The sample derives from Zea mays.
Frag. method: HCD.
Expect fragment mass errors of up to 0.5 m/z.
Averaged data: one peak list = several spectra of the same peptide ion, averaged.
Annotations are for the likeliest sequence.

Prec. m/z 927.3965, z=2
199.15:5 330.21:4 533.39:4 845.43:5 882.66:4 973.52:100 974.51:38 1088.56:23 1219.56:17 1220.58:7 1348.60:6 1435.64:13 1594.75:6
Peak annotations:
973.52: y9+
974.51: y9+ M+1
1088.56: y10+
1219.56: y11+
1220.58: y11+ M+1
1348.60: y12+
1435.64: y13+
Match: FLGTSEMDPDSEPDSAR
How sure: fairly high
Not ruled out: none close
Modified residues: none | Molecular formula: C76H116N20O32S | Theoretical neutral mass: 1852.7785 Da | Order not shown by the fragments: F1-T4, P9-R17